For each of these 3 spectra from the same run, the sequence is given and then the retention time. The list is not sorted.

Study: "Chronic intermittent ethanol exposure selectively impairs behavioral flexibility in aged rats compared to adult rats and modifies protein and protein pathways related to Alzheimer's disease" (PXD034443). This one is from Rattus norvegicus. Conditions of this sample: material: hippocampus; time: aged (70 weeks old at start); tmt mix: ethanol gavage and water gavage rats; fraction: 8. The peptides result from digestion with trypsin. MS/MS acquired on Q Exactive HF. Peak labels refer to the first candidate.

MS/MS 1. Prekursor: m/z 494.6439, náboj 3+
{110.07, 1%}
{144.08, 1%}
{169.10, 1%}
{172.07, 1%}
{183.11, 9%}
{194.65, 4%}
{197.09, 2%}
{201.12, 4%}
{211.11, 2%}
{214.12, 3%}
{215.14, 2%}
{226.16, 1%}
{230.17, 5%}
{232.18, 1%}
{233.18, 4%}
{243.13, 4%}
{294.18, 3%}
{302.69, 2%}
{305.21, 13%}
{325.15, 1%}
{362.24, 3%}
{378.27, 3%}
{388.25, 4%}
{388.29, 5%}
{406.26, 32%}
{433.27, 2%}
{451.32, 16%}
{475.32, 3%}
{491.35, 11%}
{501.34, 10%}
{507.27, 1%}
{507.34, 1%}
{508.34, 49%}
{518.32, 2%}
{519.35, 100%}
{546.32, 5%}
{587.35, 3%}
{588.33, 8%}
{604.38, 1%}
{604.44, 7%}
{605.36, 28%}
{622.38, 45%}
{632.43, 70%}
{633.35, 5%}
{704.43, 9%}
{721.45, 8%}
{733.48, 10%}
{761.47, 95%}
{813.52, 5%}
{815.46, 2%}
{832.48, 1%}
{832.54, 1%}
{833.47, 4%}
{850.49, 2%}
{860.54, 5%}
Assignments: 144.08: int(NG-CO) | 172.07: int(NG) | 214.12: int(VN) | 215.14: int(IE-CO) | 226.16: y1++ | 243.13: int(IE) | 305.21: intact tag | 378.27: a1 | 406.26: b1 | 451.32: y1 | 491.35: a2 | 501.34: b2-H2O | 508.34: y2 | 519.35: b2 | 604.38: y3-H2O | 604.44: a3 | 605.36: y3-NH3 | 622.38: y3 | 632.43: b3 | 704.43: y4-NH3 | 721.45: y4 | 733.48: a4 | 761.47: b4 | 832.48: y5-H2O | 832.54: a5 | 833.47: y5-NH3 | 850.49: y5 | 860.54: b5
Top hit: [TMTpro]-TIIEVNGK[TMTpro]
Estimated confidence: 99%
Elution time: 57.5 minutes

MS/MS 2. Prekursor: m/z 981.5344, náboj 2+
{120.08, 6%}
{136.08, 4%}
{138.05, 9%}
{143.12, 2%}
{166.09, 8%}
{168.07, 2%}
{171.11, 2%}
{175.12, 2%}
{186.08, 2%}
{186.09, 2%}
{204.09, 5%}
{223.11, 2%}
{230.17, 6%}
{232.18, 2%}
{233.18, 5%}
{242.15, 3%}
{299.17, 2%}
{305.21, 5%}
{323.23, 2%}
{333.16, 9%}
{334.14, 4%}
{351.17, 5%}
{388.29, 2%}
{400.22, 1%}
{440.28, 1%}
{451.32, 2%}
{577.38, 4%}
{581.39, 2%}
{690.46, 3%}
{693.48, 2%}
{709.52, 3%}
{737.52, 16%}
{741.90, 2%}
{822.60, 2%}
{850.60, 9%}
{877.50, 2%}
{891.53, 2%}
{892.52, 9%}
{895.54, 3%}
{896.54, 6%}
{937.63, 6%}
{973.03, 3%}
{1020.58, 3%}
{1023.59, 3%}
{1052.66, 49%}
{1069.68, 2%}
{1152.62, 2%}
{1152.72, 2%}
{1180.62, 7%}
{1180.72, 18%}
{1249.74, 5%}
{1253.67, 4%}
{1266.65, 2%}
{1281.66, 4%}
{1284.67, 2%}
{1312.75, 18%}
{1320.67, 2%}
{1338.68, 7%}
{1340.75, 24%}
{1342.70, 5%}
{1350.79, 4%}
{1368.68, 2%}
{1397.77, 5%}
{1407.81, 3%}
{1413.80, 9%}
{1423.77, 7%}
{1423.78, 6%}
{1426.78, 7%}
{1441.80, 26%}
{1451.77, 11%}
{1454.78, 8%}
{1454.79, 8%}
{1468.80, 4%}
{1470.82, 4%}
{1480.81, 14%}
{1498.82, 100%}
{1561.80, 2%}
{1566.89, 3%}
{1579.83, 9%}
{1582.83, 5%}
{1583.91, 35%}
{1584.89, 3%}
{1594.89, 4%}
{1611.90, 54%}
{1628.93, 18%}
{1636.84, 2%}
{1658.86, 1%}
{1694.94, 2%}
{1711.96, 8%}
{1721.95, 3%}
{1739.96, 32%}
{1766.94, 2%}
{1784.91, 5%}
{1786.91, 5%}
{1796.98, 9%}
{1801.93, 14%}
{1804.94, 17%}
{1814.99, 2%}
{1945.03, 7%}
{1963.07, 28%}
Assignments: 120.08: imm F | 143.12: int(GL-CO) | 166.09: y1 | 171.11: int(GL) | 186.09: int(QG) | 223.11: y2 | 242.15: int(LQ) | 299.17: int(GLQ) | 305.21: intact tag | 333.16: y3-H2O | 334.14: y3-NH3 | 351.17: y3 | 400.22: int(TGLQ) | 709.52: a1 | 737.52: b1 | 822.60: a2 | 850.60: b2 | 937.63: b3 | 973.03: prec-NH3++ | 1052.66: b4 | 1152.72: a5 | 1180.72: b5 | 1312.75: a6 | 1340.75: b6 | 1413.80: a7 | 1423.78: b7-H2O | 1441.80: b7 | 1470.82: a8 | 1480.81: b8-H2O | 1498.82: b8 | 1583.91: a9 | 1594.89: b9-NH3 | 1611.90: b9 | 1711.96: a10 | 1721.95: b10-H2O | 1739.96: b10 | 1796.98: b11
Top hit: [TMTpro]-K[TMTpro]LSDQC[Carbamidomethyl]TGLQGF
Estimated confidence: 99%
Elution time: 66.1 minutes

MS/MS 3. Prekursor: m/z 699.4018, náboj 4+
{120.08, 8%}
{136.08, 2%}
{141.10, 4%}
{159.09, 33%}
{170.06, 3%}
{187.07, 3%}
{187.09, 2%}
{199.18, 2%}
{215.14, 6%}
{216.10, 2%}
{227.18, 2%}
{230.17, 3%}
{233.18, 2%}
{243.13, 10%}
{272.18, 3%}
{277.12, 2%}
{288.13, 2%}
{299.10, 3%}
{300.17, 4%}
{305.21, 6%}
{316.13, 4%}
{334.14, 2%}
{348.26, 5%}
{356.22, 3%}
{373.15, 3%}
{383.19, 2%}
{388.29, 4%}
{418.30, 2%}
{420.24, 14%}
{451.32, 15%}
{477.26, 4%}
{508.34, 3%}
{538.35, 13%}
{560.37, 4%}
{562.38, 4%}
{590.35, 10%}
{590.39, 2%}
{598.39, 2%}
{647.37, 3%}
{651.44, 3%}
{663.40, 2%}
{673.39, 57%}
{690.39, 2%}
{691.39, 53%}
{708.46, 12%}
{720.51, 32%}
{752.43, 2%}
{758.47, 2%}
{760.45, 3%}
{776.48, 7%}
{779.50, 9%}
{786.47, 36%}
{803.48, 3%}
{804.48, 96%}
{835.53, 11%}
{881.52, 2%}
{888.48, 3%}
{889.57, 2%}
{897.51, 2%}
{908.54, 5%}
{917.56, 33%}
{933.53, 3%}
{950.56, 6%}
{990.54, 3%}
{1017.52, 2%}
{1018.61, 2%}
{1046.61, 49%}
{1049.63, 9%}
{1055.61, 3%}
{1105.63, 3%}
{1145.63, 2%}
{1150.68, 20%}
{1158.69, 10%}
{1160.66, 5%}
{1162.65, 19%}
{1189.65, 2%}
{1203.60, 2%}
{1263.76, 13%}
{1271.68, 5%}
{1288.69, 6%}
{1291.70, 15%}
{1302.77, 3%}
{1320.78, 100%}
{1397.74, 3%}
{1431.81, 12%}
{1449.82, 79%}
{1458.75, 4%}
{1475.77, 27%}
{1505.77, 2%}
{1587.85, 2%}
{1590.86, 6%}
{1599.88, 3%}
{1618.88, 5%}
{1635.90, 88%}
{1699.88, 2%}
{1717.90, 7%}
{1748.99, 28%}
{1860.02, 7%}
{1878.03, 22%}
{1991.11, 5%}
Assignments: 159.09: imm W | 187.07: int(EG) | 199.18: int(LI-CO) | 215.14: int(LT) | 227.18: int(LI) | 243.13: int(IE) | 272.18: int(LW-CO) | 288.13: int(WE-CO) | 300.17: int(LW) | 305.21: intact tag | 316.13: int(WE) | 356.22: int(LIE) | 373.15: int(WEG) | 420.24: b1 | 451.32: y1 | 477.26: b2 | 590.35: b3 | 590.39: y2-NH3 | 663.40: a4 | 673.39: b4-H2O | 691.39: b4 | 720.51: y3 | 776.48: a5 | 786.47: b5-H2O | 804.48: b5 | 835.53: y4 | 889.57: a6 | 917.56: b6 | 933.53: y5-NH3 | 950.56: y5 | 1018.61: a7 | 1046.61: b7 | 1049.63: y6 | 1150.68: y7 | 1263.76: y8 | 1302.77: y9-H2O | 1320.78: y9 | 1431.81: y10-H2O | 1449.82: y10 | 1618.88: y11-NH3 | 1635.90: y11 | 1748.99: y12 | 1860.02: y13-H2O | 1878.03: y13 | 1991.11: y14
Top hit: [TMTpro]-N[Deamidated]GLTLIELWEGLTVDDIRK[TMTpro]
Estimated confidence: 99%
Elution time: 105.6 minutes